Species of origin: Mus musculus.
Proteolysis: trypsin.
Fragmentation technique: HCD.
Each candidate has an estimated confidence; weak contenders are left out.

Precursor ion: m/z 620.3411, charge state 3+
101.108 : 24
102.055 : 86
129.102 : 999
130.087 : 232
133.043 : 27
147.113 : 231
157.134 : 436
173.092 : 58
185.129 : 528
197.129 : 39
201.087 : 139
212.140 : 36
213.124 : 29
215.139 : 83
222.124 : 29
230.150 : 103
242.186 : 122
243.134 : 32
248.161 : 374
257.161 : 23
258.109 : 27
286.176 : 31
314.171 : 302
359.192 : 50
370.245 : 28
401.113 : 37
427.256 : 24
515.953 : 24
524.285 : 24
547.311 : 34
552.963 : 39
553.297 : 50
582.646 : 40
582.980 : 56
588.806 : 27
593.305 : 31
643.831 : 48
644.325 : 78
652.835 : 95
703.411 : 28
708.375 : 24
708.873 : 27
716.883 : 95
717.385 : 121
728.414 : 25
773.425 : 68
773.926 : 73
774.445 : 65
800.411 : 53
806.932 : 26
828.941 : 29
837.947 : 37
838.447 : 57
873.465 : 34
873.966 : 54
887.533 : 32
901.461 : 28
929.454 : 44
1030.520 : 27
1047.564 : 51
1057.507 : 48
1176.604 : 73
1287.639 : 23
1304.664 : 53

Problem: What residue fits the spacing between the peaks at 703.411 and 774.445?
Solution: The step is 71.034; alanine (A) has residue mass 71.037 and matches it.

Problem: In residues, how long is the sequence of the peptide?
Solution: Its length is 16 residues.

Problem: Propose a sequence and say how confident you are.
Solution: LAELKQEC(+57.02)LARGLETK [99%]

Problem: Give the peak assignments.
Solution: 147.113: y1; 248.161: y2; 547.311: y5; 703.411: y6; 774.445: y7; 887.533: y8; 1047.564: y9; 524.285: y9^2+; 1176.604: y10; 588.806: y10^2+; 1304.664: y11; 652.835: y11^2+; 716.883: y12^2+; 773.425: y13^2+; 515.953: y13^3+; 837.947: y14^2+; 873.465: y15^2+; 582.646: y15^3+; 185.129: b2; 314.171: b3; 427.256: b4; 129.102: y1-H2O; 130.087: y1-NH3; 230.150: y2-H2O; 359.192: y3-H2O; 1287.639: y11-NH3; 643.831: y11-H2O^2+; 644.325: y11-NH3^2+; 708.375: y12-NH3^2+; 828.941: y14-H2O^2+; 157.134: a2; 286.176: a3; 173.092: int(AE-CO); 201.087: int(AE); 215.139: int(EL-CO); 242.186: int(LK); 243.134: int(EL); 257.161: int(KQ); 258.109: int(QE); 370.245: int(LKQ); 101.108: immonium K; 102.055: immonium E; 133.043: immonium C(cam); 582.980: y15^3+ isotope; 708.873: y12-NH3^2+ isotope; 717.385: y12^2+ isotope; 773.926: y13^2+ isotope; 838.447: y14^2+ isotope; 873.966: y15^2+ isotope